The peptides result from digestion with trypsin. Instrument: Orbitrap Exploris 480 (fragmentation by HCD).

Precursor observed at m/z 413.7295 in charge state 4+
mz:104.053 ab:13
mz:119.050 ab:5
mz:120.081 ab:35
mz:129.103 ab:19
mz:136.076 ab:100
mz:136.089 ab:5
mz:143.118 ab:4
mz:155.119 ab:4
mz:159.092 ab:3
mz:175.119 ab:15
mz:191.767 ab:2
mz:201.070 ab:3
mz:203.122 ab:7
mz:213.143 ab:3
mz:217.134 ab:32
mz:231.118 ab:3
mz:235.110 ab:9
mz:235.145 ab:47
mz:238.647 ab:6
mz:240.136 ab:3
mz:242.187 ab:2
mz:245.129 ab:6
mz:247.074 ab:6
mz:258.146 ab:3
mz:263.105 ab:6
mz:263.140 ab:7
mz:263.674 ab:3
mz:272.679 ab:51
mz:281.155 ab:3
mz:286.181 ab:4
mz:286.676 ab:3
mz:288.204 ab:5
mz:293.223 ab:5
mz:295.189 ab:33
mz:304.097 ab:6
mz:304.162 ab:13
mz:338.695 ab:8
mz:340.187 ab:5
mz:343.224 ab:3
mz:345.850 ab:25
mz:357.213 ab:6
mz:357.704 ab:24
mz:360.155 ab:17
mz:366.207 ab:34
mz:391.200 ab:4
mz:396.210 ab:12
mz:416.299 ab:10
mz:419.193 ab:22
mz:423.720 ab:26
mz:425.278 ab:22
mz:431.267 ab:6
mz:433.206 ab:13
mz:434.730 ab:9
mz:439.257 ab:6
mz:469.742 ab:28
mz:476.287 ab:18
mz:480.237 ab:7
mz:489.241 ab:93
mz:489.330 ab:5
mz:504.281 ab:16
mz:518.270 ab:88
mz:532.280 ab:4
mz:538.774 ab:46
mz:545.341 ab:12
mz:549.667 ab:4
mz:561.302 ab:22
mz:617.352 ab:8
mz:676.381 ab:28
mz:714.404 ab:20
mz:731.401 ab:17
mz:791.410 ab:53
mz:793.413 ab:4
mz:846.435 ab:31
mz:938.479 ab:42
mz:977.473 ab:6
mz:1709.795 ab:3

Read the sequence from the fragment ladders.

The neutral mass calculated from the precursor m/z 413.7295 and charge 4+ is 1650.889 Da.

y series, read from the C-terminus, beginning at water plus a proton (19.018):
y1 175.119: +156.101 = R
y2 288.204: +113.085 = L/I
y3 416.299: +128.095 = K
y4 545.341: +129.042 = E
y5 676.381: +131.040 = M
y6 791.410: +115.029 = D
y7 938.479: +147.069 = F
What is left from the last y ion to MH+: 713.42 = a stretch that the mass alone does not identify

Take a proton (1.007) as the start and read the b series from the N-terminus:
b2 242.187: +241.180 = a gap that could be K + L/I
b3 357.213: +115.026 = D
b4 504.281: +147.068 = F

The complement of y 938.479 lies 210.14 from b 504.281: a gap that could be L/I + P

These singly charged ions give only part of the sequence: <241.180>DF<210.14>FDMEKLR. Each L may be isoleucine.

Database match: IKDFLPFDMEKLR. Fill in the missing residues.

241.180 = IK (calculated 241.179)
210.14 = LP (calculated 210.137)
Calculated mass 1650.880 Da; observed 1650.889 Da.

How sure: very high
Labelled peaks: immonium M (104.053), immonium F (120.081), y1 (175.119), b2 (242.187), y2 (288.204), y5++ (338.695), b3-NH3 (340.187), y8+++ (345.850), b3 (357.213), internal PFD (360.155), internal KDF (391.200), y6++ (396.210), y3 (416.299), y7++ (469.742), a4 (476.287), b4 (504.281), y8++ (518.270), y4 (545.341), y5 (676.381), y6 (791.410), y7 (938.479)